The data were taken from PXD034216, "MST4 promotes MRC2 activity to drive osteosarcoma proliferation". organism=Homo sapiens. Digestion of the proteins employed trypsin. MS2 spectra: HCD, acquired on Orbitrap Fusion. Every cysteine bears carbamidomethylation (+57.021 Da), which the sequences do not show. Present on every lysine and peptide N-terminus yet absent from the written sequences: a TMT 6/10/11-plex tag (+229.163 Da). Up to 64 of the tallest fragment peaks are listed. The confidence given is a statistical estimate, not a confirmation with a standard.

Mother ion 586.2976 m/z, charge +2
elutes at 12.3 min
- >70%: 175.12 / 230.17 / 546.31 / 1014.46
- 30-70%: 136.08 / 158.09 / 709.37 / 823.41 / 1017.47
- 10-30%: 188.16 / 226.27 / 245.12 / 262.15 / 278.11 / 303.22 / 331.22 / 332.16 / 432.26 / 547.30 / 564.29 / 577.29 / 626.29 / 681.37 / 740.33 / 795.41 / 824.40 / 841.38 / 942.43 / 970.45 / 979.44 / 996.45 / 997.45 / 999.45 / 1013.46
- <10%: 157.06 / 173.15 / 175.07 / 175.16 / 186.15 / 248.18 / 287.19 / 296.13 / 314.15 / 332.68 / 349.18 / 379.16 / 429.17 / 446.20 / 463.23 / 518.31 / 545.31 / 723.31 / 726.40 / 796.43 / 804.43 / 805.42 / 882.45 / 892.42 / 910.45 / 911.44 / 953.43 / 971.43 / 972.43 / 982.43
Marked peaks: 175.12 = y1 +R; 262.15 = y2 +S; 349.18 = y3 +S; 626.29 = y5 +YN; 740.33 = y6 +N; 841.38 = y7 +T; 331.22 = b1 +T; 432.26 = b2 +T; 546.31 = b3 +N; 709.37 = b4 +Y; 823.41 = b5 +N; 910.45 = b6 +S; 158.09 = y1-NH3; 245.12 = y2-NH3; 332.16 = y3-NH3; 446.20 = y4-NH3; 723.31 = y6-NH3; 892.42 = b6-H2O; 303.22 = a1; 518.31 = a3; 681.37 = a4; 795.41 = a5; 882.45 = a6; 577.29 = precursor-H2O++; 157.06 = internal SS-H2O; 175.07 = internal SS; 278.11 = internal NY; 379.16 = internal TNY; 136.08 = Imm-Y; 230.17 = intact tag
Matches: {"TTNYNSSR": "99%"}
Mods: only the fixed ones; Chemical formula: C45[13C]4H79N14[15N]O18; Theoretical neutral mass: 1170.5832 Da; Precursor mass error: -2.2 ppm; Matched intensity: 58%; Cleavages seen: 7 of 7; Precursor neutral mass: 1170.581 Da; Stretches of unproven order: none